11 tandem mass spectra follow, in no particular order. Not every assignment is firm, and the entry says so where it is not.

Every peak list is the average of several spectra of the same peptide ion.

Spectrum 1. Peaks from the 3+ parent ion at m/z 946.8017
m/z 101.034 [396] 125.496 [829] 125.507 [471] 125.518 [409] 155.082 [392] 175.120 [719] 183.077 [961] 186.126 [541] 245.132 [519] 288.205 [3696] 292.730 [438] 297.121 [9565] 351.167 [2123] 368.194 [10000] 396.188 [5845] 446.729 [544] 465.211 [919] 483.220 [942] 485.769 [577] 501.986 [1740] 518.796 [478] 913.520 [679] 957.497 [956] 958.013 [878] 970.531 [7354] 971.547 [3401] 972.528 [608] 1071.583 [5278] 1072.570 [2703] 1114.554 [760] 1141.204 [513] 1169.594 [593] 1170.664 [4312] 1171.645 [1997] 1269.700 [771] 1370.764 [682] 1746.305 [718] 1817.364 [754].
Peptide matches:
1. Q(pyro)AN(deam)VSQPDTPFGGGQTVVTPQTQIDLR 85%
2. something else 15%
Molecular formula: C122H192N34O44 | Theoretical neutral mass: 2837.3832 Da
What each peak is: {"y8": 970.531, "y9": 1071.583, "y10": 1170.664, "y2": 288.205, "y8 isotope": 971.547, "y9 isotope": 1072.570, "b2": 183.077, "y18^2+": 957.497, "y18^2+ isotope": 958.013, "y11": 1269.700, "y1": 175.120, "y12": 1370.764, "y22-17^2+": 1169.594, "y8^2+": 485.769, "a2": 155.082}

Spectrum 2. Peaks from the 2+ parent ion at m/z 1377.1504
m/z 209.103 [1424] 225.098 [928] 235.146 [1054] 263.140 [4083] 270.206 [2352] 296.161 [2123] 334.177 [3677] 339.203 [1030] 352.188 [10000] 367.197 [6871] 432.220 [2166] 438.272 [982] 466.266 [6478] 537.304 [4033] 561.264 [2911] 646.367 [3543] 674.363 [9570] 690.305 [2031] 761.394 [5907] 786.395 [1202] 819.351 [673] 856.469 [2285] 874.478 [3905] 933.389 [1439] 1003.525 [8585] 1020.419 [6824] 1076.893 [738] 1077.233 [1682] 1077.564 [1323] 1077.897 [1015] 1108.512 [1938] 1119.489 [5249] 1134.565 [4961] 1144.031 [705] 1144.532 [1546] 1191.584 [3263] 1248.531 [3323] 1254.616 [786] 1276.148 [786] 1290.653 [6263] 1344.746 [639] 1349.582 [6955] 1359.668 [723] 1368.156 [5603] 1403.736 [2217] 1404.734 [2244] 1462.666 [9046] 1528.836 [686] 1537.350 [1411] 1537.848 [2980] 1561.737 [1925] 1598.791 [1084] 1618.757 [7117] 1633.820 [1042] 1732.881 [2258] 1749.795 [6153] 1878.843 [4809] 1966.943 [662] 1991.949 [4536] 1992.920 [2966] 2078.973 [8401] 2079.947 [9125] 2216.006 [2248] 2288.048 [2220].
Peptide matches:
1. Q(pyro)LAAVAHSLEMGVLTEVSN(deam)EEEQER 99%
Molecular formula: C115H185N31O45S | Theoretical neutral mass: 2752.2862 Da
What each peak is: {"b7": 674.363, "y18": 2079.947, "b10": 1003.525, "b4": 367.197, "b5": 466.266, "b13": 1290.653, "b8": 761.394, "precursor-18^2+": 1368.156, "b11": 1134.565, "b6": 537.304, "b9": 874.478, "a7": 646.367, "b12": 1191.584, "y17": 1992.920, "y4": 561.264, "b9-18": 856.469, "b17": 1732.881, "b14 isotope": 1404.734, "y20": 2288.048, "b14": 1403.736, "y3": 432.220, "b3": 296.161, "y5": 690.305, "y20^2+": 1144.532, "internal-AH": 209.103, "b16": 1633.820, "a4": 339.203, "a5": 438.272, "internal-HS": 225.098, "y6": 819.351}

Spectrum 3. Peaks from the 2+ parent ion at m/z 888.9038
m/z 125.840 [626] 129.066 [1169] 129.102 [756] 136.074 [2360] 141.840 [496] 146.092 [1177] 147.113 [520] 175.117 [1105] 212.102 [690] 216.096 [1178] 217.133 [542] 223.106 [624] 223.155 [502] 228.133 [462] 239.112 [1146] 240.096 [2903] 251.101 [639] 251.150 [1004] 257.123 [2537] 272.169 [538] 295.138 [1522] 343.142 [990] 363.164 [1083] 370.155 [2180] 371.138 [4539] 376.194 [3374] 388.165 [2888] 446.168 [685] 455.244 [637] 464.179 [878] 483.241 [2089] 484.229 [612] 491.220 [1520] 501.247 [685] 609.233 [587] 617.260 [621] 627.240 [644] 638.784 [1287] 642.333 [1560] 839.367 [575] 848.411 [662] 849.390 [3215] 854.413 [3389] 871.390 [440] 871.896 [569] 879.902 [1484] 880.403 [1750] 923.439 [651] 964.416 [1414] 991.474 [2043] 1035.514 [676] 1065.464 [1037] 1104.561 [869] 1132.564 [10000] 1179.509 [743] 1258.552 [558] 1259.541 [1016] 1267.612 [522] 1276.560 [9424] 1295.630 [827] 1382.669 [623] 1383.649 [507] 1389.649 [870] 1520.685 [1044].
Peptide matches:
1. QQMLPNTN(deam)GGMLN(deam)SNR 95%
Molecular formula: C70H117N23O27S2 | Theoretical neutral mass: 1775.7931 Da
What each peak is: {"y12": 1276.560, "b3-17": 371.138, "y3": 376.194, "y8": 849.390, "b2-17": 240.096, "b3": 388.165, "b2": 257.123, "b3-18": 370.155, "b4-18": 483.241, "precursor-18^2+ isotope": 880.403, "y4": 491.220, "precursor-18^2+": 879.902, "y9": 964.416, "y12^2+": 638.784, "internal-NT": 216.096, "b2-18": 239.112, "y1": 175.117, "y14": 1520.685, "y10": 1065.464, "y12-17": 1259.541, "y13": 1389.649, "y11": 1179.509, "internal-PN": 212.102, "b4": 501.247, "y12-18": 1258.552}

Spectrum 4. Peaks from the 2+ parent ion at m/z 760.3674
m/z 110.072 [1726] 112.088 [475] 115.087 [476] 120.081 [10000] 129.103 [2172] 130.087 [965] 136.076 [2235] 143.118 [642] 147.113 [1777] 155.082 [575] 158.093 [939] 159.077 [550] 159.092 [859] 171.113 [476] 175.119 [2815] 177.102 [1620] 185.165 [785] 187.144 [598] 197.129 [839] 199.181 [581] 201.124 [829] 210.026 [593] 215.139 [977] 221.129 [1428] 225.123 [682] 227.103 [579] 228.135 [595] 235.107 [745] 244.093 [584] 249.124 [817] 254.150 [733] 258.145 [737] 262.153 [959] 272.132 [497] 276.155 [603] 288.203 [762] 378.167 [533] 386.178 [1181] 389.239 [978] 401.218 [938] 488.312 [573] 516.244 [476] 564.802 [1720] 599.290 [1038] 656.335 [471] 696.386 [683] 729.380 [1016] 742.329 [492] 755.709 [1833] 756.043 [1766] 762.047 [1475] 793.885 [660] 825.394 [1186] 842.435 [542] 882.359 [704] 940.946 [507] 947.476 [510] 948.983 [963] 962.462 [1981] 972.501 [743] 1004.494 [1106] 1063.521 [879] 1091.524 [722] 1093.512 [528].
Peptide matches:
1. Q(pyro)LGFSGSDEQVLEK 99%
Molecular formula: C66H102N16O25 | Theoretical neutral mass: 1518.7202 Da
What each peak is: {"imm F": 120.081, "y1-18": 129.103, "y1": 147.113, "y9": 1004.494, "y3": 389.239, "y1-17": 130.087, "a2": 197.129, "y2-18": 258.145, "a3": 254.150, "y10": 1091.524, "b2": 225.123, "y2": 276.155, "y4": 488.312, "y7-18": 842.435, "y8": 947.476, "b5": 516.244}

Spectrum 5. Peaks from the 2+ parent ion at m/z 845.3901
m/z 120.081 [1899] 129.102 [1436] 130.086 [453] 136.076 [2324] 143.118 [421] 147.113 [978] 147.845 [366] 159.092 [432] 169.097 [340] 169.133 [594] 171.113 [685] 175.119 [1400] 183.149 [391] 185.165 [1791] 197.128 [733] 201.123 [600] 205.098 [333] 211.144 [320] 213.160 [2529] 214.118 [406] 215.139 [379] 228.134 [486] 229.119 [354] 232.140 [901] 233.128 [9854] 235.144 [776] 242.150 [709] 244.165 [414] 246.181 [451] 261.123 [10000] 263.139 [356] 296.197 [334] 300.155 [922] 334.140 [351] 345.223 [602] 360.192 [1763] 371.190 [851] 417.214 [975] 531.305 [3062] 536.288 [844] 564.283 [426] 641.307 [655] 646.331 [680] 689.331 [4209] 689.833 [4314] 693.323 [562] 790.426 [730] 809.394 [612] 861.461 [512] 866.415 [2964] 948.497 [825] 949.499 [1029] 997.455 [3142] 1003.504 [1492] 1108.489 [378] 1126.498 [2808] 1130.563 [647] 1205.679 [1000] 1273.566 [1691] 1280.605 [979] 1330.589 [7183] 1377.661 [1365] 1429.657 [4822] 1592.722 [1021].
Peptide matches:
1. PYVGFEMGYDWLGR 99%
Molecular formula: C80H108N18O21S | Theoretical neutral mass: 1688.7657 Da
What each peak is: {"b2": 261.123, "a2": 233.128, "y11": 1330.589, "y12": 1429.657, "y8": 997.455, "y4": 531.305, "y7": 866.415, "y9": 1126.498, "imm Y": 136.076, "imm F": 120.081, "b3": 360.192, "y10": 1273.566, "y1": 175.119, "y13": 1592.722, "b4": 417.214, "y2": 232.140, "a5": 536.288, "internal-YV-28": 235.144, "internal-LG": 171.113, "y5": 646.331, "y6": 809.394, "y3": 345.223, "b6": 693.323, "imm W": 159.092, "b5": 564.283, "internal-LG-28": 143.118, "y9-18": 1108.489, "internal-YV": 263.139, "internal-GFE": 334.140, "internal-GF": 205.098}

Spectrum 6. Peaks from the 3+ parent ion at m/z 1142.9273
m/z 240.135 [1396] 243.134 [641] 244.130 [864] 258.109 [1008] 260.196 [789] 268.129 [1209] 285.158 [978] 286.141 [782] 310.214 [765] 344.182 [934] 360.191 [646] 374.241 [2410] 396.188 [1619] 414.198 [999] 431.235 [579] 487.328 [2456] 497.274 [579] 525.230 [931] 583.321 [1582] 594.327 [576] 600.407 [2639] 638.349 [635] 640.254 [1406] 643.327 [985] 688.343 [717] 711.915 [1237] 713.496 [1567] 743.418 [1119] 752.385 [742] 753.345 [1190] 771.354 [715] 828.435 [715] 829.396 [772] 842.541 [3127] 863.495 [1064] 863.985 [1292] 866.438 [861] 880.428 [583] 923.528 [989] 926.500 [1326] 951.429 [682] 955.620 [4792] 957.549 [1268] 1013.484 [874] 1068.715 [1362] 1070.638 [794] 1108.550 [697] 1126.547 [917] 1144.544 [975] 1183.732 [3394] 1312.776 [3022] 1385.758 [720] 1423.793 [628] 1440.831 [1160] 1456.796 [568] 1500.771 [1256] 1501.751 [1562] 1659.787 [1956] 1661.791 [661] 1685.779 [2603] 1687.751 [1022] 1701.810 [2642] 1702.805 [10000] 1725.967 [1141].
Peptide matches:
1. Q(pyro)SEQLKLDN(deam)EM(ox)LTLDIVASDLLTLQALNAAR 60%
2. something else 40%
What each peak is: {"y11": 1183.732, "y9": 957.549, "y7": 743.418, "y4-17": 414.198, "y10": 1070.638, "y13": 1385.758, "y4": 431.235, "y14": 1456.796}

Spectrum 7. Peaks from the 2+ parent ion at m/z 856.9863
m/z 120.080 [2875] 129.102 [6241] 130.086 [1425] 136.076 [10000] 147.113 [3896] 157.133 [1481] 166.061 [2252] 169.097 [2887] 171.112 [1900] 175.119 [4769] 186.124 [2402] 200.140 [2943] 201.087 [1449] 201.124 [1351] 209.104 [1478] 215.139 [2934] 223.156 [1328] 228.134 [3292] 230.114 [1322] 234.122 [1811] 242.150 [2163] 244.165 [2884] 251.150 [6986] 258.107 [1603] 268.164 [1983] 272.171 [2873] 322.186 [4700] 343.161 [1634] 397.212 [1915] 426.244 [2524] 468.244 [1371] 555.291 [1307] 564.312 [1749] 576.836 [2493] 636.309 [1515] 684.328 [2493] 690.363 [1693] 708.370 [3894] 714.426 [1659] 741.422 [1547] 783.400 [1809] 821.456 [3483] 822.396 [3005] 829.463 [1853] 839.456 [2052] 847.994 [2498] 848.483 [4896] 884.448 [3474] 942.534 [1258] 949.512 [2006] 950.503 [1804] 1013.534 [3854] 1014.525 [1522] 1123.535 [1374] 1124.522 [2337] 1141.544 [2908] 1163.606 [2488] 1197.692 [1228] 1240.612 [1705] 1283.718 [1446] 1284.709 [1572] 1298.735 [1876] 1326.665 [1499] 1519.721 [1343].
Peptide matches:
1. QTGKTALAIDAIINQR 99%
Molecular formula: C73H129N23O24 | Theoretical neutral mass: 1711.9581 Da
What each peak is: {"precursor-17^2+": 848.483, "y1": 175.119, "y12": 1298.735, "y6": 714.426, "b2": 230.114, "y8": 942.534, "y11": 1197.692}

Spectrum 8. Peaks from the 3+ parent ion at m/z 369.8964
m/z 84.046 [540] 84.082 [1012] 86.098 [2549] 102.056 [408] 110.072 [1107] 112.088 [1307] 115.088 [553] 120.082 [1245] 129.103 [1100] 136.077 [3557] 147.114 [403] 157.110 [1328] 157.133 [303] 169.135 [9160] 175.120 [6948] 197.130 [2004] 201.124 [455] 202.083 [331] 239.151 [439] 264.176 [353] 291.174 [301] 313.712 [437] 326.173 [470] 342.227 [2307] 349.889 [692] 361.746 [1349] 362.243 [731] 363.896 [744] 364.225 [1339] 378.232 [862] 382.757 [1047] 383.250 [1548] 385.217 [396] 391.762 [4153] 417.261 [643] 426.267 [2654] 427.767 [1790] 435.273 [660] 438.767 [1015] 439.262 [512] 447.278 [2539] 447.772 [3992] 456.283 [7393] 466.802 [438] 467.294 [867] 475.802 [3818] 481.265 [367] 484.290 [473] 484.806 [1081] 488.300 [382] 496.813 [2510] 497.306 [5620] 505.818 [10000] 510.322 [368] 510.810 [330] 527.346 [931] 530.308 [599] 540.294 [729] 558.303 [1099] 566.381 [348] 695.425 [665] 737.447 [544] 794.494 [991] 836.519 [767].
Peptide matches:
1. PVEVRPVRR 99%
Molecular formula: C48H86N18O12 | Theoretical neutral mass: 1106.6673 Da
What each peak is: {"y8^2+": 505.818, "a2": 169.135, "y7^2+": 456.283, "y1": 175.120, "y8-17^2+": 497.306, "y6^2+": 391.762, "y7-17^2+": 447.772, "y7-18^2+": 447.278, "y8-18^2+": 496.813, "y5^2+": 342.227, "b2": 197.130, "y6-17^2+": 383.250, "precursor-17^3+": 364.225, "y1-18": 157.110, "imm R-17": 112.088, "y4": 527.346, "precursor-18^3+": 363.896, "imm E-18": 84.046, "internal-VEVR": 484.290, "b3": 326.173, "imm E": 102.056, "internal-EVR": 385.217, "y4-17": 510.322, "y4^2+": 264.176, "b5^2+": 291.174}

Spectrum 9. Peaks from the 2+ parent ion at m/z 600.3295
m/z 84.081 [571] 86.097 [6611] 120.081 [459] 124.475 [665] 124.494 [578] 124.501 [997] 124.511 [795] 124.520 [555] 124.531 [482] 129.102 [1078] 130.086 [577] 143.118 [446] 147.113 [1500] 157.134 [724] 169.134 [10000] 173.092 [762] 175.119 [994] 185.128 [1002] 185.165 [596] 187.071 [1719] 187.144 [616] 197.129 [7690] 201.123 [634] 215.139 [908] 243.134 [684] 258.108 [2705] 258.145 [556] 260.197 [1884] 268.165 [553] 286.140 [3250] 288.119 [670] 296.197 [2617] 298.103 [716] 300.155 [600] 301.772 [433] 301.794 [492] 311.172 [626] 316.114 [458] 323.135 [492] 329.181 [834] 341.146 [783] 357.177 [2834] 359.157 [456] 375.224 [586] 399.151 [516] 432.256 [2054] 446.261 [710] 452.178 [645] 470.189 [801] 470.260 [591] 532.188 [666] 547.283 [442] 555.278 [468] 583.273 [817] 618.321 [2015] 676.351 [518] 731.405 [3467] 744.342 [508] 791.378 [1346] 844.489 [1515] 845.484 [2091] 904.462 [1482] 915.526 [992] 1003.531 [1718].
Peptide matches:
1. PVVIDETADIK 99%
Molecular formula: C53H90N12O19 | Theoretical neutral mass: 1198.6445 Da
What each peak is: {"a2": 169.134, "b2": 197.129, "imm L/I": 86.097, "b3": 296.197, "y2": 260.197, "internal-AD": 187.071, "y9": 1003.531, "y1": 147.113, "y8": 904.462, "y7": 791.378, "y1-18": 129.102, "internal-TA": 173.092, "y4": 446.261, "internal-TAD": 288.119, "internal-ADI": 300.155, "y3": 375.224, "y1-17": 130.086, "imm K-17": 84.081, "y6": 676.351}

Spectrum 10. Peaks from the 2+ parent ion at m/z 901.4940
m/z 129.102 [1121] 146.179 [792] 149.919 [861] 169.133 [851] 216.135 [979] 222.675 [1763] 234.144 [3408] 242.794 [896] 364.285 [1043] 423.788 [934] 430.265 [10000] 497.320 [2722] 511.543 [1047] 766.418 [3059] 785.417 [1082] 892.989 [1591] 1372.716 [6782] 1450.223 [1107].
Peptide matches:
1. RAVGLPGDKVTYDPVSK 90%
Molecular formula: C80H132N22O25 | Theoretical neutral mass: 1800.9734 Da
What each peak is: {"y4": 430.265, "b13": 1372.716, "y2": 234.144, "b8": 766.418, "b5": 497.320, "y1-18": 129.102, "y2-18": 216.135}

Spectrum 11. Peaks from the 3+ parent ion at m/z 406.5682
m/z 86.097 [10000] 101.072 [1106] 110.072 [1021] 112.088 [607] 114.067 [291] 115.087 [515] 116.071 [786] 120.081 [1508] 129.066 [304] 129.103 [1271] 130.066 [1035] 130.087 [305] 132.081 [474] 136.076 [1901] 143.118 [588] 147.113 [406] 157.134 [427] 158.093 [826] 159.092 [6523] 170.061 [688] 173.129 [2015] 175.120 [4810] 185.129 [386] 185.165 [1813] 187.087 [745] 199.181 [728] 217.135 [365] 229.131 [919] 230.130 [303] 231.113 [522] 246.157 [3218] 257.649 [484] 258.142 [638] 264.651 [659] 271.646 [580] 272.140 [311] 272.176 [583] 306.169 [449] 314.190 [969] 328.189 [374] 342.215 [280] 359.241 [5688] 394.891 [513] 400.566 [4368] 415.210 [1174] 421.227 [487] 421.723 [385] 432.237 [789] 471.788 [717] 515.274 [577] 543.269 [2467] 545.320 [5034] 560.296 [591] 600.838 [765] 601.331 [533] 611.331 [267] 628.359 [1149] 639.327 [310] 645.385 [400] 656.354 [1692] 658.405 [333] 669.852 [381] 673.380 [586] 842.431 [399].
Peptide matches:
1. QFRQLWIAR 99%
Molecular formula: C57H88N18O12 | Theoretical neutral mass: 1216.6829 Da
What each peak is: {"imm L/I": 86.097, "imm W": 159.092, "y3": 359.241, "y4": 545.320, "y1": 175.120, "precursor-18^3+": 400.566, "y2": 246.157, "b4-17": 543.269, "b5-17": 656.354, "imm F": 120.081, "b3-17": 415.210, "a1": 101.072, "y2-17": 229.131, "y1-17": 158.093, "b3": 432.237, "y7^2+": 471.788, "y4-17^2+": 264.651, "imm R-17": 112.088, "b4": 560.296, "b5": 673.380, "b4-18^2+": 271.646, "b6-18^2+": 421.227, "internal-IA-28": 157.134, "a5": 645.385, "b6-17": 842.431, "internal-IA": 185.129, "b6-17^2+": 421.723, "b5-18^2+": 328.189, "y5": 658.405, "b4-17^2+": 272.140, "y2-17 isotope": 230.130, "y3-17": 342.215}

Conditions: This sample is of Escherichia coli origin. For these spectra the fragmentation method was HCD.